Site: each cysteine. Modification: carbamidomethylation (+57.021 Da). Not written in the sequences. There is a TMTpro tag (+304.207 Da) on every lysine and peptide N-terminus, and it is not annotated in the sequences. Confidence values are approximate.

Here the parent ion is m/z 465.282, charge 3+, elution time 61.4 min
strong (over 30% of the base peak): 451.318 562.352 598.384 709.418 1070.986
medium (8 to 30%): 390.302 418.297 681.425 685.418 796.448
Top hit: LSGFSFK, very high
PTMs: only the fixed ones
Formula: C54[13C]14H106N10[15N]4O16
Monoisotopic mass: 1392.8262 Da
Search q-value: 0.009
From protein: Myristoylated alanine-rich C-kinase substrate (MARCKS, P29966)
Residues: 166-172
Observed mass: 1392.824 Da
Order not fixed by the main ion series: S2-G3
Ions assigned: 451.32 is y1 | 598.38 is y2 | 685.42 is y3 | 418.30 is b1 | 562.35 is b3 | 709.42 is b4 | 796.45 is b5 | 390.30 is a1 | 681.43 is a4

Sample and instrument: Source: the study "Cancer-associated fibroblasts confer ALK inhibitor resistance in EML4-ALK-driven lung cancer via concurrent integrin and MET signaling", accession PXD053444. The sample originates from Homo sapiens. The proteins were cleaved with trypsin. The spectra were recorded on Q Exactive.